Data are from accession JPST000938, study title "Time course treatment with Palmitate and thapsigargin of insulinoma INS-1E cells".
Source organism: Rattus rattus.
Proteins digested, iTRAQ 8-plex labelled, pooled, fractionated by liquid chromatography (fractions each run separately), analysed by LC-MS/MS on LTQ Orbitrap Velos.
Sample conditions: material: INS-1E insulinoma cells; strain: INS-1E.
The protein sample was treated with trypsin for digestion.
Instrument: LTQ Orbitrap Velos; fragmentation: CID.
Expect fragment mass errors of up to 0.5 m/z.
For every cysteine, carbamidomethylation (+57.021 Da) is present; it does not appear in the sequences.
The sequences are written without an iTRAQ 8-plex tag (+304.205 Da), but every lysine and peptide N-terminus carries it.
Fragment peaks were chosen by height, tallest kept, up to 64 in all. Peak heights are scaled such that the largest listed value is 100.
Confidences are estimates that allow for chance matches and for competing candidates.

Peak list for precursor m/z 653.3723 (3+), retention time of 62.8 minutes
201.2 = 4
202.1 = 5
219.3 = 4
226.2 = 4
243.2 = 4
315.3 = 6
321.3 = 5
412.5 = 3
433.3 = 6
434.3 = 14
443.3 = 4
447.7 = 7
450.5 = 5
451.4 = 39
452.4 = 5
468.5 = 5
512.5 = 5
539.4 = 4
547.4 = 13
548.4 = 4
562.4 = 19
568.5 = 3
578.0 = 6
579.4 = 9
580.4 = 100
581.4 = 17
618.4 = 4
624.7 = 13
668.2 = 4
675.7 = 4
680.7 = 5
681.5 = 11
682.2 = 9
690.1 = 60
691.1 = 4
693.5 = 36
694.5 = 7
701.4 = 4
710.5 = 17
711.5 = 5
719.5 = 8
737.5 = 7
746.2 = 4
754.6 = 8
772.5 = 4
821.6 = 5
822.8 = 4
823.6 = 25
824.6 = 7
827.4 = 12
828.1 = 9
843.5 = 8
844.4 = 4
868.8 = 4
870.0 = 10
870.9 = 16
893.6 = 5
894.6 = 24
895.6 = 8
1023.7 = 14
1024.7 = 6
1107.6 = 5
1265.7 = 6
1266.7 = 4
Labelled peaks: y1 +K 451.4, y2 +E 580.4, y3 +I 693.5, y4 +Q 821.6, y5++ +N 468.5, y7++ +AE 568.5, b1 +E 434.3, b2 +L 547.4, b3 +Y 710.5, b4 +L 823.6, b5 +A 894.6, b6 +E 1023.7, b6++ 512.5, b8 +NQ 1265.7, b9++ +I 690.1, y2-H2O 562.4, y8++ or b8-H2O++ 624.7, y1 isotope 452.4, b2 isotope 548.4, y2 isotope 581.4, y3 isotope 694.5, b3 isotope 711.5, b4 isotope 824.6, b5 isotope 895.6, b6 isotope 1024.7, b8 isotope 1266.7
First choice: ELYLAENQIEK
Confidence in the match: 0.99
Modified residues: only the fixed ones | Chemical formula: C74[13C]14H144N20[15N]2O27 | Calculated monoisotopic mass: 1957.0982 Da | Error: -1.6 ppm | Bonds covered: 10 of 10 | Protein: Leucine rich repeat containing 40 (Lrrc40, A0A8I6GL58) | Protein positions: 269-279